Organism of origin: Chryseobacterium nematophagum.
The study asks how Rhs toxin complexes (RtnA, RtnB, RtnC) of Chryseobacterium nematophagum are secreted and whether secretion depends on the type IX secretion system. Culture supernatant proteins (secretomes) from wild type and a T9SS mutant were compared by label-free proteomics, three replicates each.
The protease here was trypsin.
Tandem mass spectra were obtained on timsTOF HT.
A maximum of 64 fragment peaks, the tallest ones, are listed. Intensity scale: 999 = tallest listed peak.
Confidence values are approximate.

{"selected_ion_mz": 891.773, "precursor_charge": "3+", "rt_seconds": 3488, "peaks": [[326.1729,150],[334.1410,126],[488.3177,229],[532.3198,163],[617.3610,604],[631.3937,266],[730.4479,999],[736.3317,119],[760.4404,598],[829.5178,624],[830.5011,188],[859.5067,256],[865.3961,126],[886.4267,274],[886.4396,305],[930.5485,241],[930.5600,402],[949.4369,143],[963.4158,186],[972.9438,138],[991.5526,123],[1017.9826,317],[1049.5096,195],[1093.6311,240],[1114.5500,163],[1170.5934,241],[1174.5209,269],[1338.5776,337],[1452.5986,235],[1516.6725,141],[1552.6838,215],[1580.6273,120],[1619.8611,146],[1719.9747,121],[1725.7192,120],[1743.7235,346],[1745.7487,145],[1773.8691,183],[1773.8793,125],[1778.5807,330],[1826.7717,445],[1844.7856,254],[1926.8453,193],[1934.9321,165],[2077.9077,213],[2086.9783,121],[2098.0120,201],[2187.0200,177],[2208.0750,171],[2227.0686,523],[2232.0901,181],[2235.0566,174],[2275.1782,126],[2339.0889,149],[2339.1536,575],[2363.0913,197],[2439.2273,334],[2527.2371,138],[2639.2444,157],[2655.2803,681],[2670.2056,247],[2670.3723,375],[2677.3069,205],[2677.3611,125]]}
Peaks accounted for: 488.3177 (y4+) | 617.3610 (y5+) | 730.4479 (y6+) | 829.5178 (y7+) | 930.5600 (y8+) | 1093.6311 (y9+) | 2098.0120 (y17+) | 1049.5096 (y17++) | 2227.0686 (y18+) | 1170.5934 (y19++) | 2439.2273 (y20+) | 334.1410 (b3+) | 1174.5209 (b10+) | 1452.5986 (b12+) | 1743.7235 (b14+) | 1844.7856 (b15+) | 1516.6725 (b13-CH4SO+) | 1725.7192 (b14-H2O+) | 1826.7717 (b15-H2O+) | 1926.8453 (b16-NH3+) | 963.4158 (b16-H2O++)
Best hit: M(ox)SVLEQDHFAYDQYTVLETVLR
How sure: 99%
Could also be: nothing close
Molecular formula: C119H181N29O39S
Theoretical neutral mass: 2672.2792 Da
Bonds covered: 12 of 21
Source protein: Probable ATP-binding protein YbiT (D1631_01175, A0A3M7LGC0)
Protein's organism: Chryseobacterium nematophagum
Precursor neutral mass: 2672.297 Da
Order not shown by the fragments: M1-S2, Q6-A10, Y11-D12, T19-R22